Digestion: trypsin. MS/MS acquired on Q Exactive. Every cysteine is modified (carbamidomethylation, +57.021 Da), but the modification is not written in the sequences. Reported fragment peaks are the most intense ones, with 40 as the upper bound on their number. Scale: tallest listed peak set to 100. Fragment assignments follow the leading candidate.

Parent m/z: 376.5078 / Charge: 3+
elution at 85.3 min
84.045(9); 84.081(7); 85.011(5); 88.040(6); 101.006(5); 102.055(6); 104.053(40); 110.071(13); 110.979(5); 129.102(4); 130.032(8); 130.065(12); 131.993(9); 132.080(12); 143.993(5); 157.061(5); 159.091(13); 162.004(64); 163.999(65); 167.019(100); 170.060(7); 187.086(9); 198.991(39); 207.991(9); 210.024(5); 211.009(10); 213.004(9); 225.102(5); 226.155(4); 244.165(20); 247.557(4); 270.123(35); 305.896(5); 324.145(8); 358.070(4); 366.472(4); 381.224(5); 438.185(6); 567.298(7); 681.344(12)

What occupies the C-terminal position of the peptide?
Lysine, symbol K.

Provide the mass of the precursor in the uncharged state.
The expression (m/z − 1.00728) × 3 evaluates to 1126.502 Da.

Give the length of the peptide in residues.
Its length is 8 residues.

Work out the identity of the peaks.
immonium E-H2O = 84.05, immonium K-NH3 = 84.08, a(1) = 102.06, immonium M = 104.05, immonium H = 110.07, y(1)-H2O = 129.10, immonium W = 159.09, y(2)-H2O = 226.16, y(2) = 244.17, y(3) = 381.22, y(4) = 567.30, y(5) = 681.34

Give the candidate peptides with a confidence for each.
EWMNWHPK
Certainty: almost certain
Runners-up: nothing close